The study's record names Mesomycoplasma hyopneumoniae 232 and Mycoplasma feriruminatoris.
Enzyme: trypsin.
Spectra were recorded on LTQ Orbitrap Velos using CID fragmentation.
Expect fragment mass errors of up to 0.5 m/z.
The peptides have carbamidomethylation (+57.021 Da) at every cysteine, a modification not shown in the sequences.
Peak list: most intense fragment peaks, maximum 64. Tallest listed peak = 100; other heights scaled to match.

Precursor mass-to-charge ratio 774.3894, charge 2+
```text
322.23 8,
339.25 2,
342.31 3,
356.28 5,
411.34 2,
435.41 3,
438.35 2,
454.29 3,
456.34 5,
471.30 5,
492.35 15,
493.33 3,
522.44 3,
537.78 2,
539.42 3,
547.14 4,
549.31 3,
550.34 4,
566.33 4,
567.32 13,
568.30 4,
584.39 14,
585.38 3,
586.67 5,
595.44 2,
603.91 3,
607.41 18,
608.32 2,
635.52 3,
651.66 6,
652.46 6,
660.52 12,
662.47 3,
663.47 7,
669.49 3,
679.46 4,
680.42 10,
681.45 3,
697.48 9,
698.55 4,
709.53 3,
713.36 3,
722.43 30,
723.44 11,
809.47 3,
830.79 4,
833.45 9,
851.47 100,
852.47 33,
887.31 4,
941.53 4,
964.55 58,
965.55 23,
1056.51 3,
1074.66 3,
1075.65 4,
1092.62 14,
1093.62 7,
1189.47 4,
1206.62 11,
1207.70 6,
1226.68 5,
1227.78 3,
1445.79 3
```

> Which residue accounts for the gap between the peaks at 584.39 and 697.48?
The spacing comes out at 113.09. That corresponds to leucine or isoleucine (L/I), residue mass 113.08.

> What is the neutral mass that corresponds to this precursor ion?
With 1.00728 as the proton mass, (m/z − 1.00728) × 2 = 1546.764 Da.

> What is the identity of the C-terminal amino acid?
Arginine, i.e. R.

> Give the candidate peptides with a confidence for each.
LDLNQIEDDGIFR
Confidence: secure, 99%
Other possibilities: none found

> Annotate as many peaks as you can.
y(2) +FR = 322.23 | y(3) +I = 435.41 | y(4) +G = 492.35 | y(5) +D = 607.41 | y(6) +D = 722.43 | y(7) +E = 851.47 | y(8) +I = 964.55 | y(9) +Q = 1092.62 | y(10) +N = 1206.62 | y(10)^2+ = 603.91 | y(11)^2+ +L = 660.52 | b(3) +LDL = 342.31 | b(4) +N = 456.34 | b(5) +Q = 584.39 | b(6) +I = 697.48 | b(8) +ED = 941.53 | b(9) +D = 1056.51 | b(11) +GI = 1226.68 | y(7)-H2O = 833.45 | y(9)-H2O = 1074.66 | y(9)-NH3 = 1075.65 | b(4)-H2O = 438.35 | b(5)-H2O = 566.33 | b(5)-NH3 = 567.32 | b(6)-H2O = 679.46 | b(6)-NH3 = 680.42 | b(7)-NH3 = 809.47 | a(6) = 669.49 | y(4) M+1 = 493.33 | b(5)-NH3 M+1 = 568.30 | b(5) M+1 = 585.38 | y(5) M+1 = 608.32 | b(6)-NH3 M+1 = 681.45 | b(6) M+1 = 698.55 | y(6) M+1 = 723.44 | y(7) M+1 = 852.47 | y(8) M+1 = 965.55 | y(9) M+1 = 1093.62 | y(10) M+1 = 1207.70 | b(11) M+1 = 1227.78